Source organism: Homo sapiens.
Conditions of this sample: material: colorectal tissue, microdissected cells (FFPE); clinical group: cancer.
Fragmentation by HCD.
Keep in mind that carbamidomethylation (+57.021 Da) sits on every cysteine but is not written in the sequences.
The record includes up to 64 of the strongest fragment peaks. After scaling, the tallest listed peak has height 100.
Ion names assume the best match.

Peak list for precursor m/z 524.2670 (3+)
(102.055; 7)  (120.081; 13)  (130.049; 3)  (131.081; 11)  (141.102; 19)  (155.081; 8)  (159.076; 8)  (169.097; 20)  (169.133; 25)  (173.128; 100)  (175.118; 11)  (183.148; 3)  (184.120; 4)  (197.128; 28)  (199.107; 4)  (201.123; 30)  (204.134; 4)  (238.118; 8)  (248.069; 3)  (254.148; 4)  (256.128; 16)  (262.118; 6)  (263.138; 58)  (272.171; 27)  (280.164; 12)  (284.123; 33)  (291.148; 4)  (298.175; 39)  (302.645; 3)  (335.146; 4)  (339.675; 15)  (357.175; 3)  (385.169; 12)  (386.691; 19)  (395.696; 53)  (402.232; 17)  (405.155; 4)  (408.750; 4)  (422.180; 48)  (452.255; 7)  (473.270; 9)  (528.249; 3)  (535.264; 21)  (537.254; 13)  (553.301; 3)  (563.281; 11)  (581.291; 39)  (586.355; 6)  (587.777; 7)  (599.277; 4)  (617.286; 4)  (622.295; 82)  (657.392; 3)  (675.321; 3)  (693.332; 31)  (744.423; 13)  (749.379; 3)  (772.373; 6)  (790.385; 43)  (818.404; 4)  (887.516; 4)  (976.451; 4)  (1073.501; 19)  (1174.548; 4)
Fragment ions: 102.055 = imm(E) | 131.081 = int AS-CO | 141.102 = int PA-CO | 155.081 = int PG | 159.076 = int AS | 169.097 = int PA | 169.133 = int PV-CO | 173.128 = a2 | 175.118 = y1 | 197.128 = int PV | 199.107 = int TP | 201.123 = b2 | 238.118 = int TPG-H2O | 248.069 = int SC | 256.128 = int TPG | 280.164 = b3-H2O | 284.123 = int PGE | 298.175 = b3 | 302.645 = y5-H2O++ | 335.146 = y2 | 385.169 = int TPGE | 386.691 = y7-H2O++ | 395.696 = y7++ | 405.155 = y3-NH3 | 422.180 = y3 | 528.249 = y10-H2O++ | 535.264 = y4 | 537.254 = y10++ | 581.291 = int PVTPGE | 587.777 = y11++ | 622.295 = y5 | 675.321 = y6-H2O | 693.332 = y6 | 772.373 = y7-H2O | 790.385 = y7 | 976.451 = y9 | 1073.501 = y10 | 1174.548 = y11
Candidate: SLPVTPGEPASISCR
Confidence in the match: almost certain
Alternative assignments: nothing close
Modifications: only the fixed ones | Chemical formula: C66H111N19O23S | Calculated mass: 1569.7821 Da | Backbone bonds with an ion: 12 of 14 | Order taken from the database: S1-L2, G7-E8